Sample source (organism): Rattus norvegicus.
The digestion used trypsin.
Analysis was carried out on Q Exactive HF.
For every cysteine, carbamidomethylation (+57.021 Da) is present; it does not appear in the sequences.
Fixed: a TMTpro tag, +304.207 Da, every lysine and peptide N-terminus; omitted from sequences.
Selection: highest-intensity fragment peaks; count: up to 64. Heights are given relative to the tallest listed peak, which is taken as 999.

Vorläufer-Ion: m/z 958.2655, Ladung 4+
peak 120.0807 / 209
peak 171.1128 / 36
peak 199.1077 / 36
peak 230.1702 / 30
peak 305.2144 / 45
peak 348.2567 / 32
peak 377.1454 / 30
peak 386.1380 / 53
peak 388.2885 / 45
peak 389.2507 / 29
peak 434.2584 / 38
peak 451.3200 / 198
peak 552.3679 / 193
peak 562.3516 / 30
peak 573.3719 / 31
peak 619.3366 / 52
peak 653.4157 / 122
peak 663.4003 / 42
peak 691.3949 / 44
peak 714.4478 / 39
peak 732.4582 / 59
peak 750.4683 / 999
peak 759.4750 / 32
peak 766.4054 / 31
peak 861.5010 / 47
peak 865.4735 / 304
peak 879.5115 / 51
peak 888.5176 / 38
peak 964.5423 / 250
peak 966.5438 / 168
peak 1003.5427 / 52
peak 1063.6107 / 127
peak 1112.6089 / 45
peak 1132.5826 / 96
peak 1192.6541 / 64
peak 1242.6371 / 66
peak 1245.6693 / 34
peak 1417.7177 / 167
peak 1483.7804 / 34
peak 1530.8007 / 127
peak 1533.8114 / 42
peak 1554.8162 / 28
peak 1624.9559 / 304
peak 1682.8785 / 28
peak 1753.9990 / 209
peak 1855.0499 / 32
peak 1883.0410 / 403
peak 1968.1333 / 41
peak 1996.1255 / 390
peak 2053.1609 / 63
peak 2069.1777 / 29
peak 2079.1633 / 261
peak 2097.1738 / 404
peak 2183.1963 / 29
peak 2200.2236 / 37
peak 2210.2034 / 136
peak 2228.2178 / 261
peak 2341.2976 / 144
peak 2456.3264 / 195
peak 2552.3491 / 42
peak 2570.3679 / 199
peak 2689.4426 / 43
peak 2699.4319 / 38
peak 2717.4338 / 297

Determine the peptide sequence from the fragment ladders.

The 4+ precursor at m/z 958.2655 corresponds to a neutral mass of 3829.033 Da.

Beginning at water plus a proton (19.018), read the y ions from the C-terminus:
y1 451.3200: +432.3022 = K(+304.21)
y2 552.3679: +101.0479 = T
y3 653.4157: +101.0478 = T
y4 750.4683: +97.0526 = P
y5 879.5115: +129.0432 = E
y6 966.5438: +87.0323 = S
Interval from the last y ion to the full peptide (MH+): 2863.50 = residues not identified by this step

Starting from a proton (1.007), the b series reads from the N-terminus:
b1 434.2584: +433.2511 = E with the terminal +304.21
b3 619.3366: +185.0782 = maybe A + N, or G + Q; order not shown
b4 766.4054: +147.0688 = F
b5 865.4735: +99.0681 = V
b6 964.5423: +99.0688 = V
b7 1063.6107: +99.0684 = V
b8 1192.6541: +129.0434 = E
b9 1624.9559: +432.3018 = K(+304.21)
b10 1753.9990: +129.0431 = E
b11 1883.0410: +129.0420 = E
b12 1996.1255: +113.0845 = L/I
b13 2097.1738: +101.0483 = T
b14 2228.2178: +131.0440 = M
b15 2341.2976: +113.0798 = L/I
b16 2456.3264: +115.0288 = D
b17 2570.3679: +114.0415 = N
b18 2717.4338: +147.0659 = F

From b 2717.4338, y 966.5438 and the neutral mass: 147.07 = F

From these steps alone: E<gap 185.0782>FVVVEKEELTMLDNFFSEPTTK. L is written for L/I.

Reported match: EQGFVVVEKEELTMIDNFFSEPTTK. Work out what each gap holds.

Gap 185.0782 -> QG (185.080)
The peptide's calculated mass is 3829.032 Da.

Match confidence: secure
Peak assignments: {"750.4683": "y4", "2097.1738": "b13", "1883.0410": "b11", "1996.1255": "b12", "1624.9559": "b9", "865.4735": "b5", "2717.4338": "b18", "2228.2178": "b14", "2079.1633": "b13-H2O", "964.5423": "b6", "120.0807": "imm(F)", "1753.9990": "b10", "2570.3679": "b17", "451.3200": "y1", "2456.3264": "b16", "552.3679": "y2", "966.5438": "y6", "2341.2976": "b15", "2210.2034": "b14-H2O", "1063.6107": "b7", "653.4157": "y3", "1192.6541": "b8", "732.4582": "y4-H2O", "619.3366": "b3", "879.5115": "y5", "861.5010": "y5-H2O", "305.2144": "intact tag", "691.3949": "internal-EKE", "2689.4426": "a18", "2552.3491": "b17-H2O", "1968.1333": "a12", "434.2584": "b1", "2699.4319": "b18-H2O", "2200.2236": "a14", "171.1128": "internal-PT-CO", "199.1077": "internal-PT", "1855.0499": "a11", "766.4054": "b4", "562.3516": "internal-EK", "377.1454": "internal-DNF", "2069.1777": "a13"}